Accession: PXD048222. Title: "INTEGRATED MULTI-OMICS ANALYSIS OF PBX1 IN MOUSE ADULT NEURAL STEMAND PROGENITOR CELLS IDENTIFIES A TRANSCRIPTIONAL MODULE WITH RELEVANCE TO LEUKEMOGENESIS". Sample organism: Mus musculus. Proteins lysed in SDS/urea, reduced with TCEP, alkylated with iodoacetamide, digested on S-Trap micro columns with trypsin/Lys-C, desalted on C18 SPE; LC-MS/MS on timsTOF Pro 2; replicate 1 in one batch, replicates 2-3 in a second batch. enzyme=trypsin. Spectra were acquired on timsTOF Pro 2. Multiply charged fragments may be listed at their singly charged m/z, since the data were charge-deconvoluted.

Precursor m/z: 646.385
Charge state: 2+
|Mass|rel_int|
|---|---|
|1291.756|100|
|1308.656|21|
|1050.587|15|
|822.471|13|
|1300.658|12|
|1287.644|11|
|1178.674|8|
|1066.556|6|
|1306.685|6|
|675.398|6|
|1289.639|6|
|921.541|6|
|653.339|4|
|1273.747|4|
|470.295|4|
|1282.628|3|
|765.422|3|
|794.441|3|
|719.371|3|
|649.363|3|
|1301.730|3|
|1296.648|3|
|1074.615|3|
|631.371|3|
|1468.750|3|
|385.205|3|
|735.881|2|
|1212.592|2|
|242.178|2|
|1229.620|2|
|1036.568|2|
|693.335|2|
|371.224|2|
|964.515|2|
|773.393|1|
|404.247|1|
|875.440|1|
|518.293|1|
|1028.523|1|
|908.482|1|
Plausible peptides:
  LKEVFSIAGTVK (prob. 0.99)
Modified residues: none; Chemical formula: C60H102N14O17; Calculated monoisotopic mass: 1290.7547 Da; Bond coverage: 6 of 11; Protein: Myelin expression factor 2 (Myef2, Q8C854); Residues whose order the peaks leave open: S6-A8, G9-K12
Identified fragments: 371.224 (b3), 404.247 (y4), 470.295 (b4), 675.398 (y7), 822.471 (y8), 921.541 (y9), 1050.587 (y10), 1178.674 (y11), 1291.756 (precursor)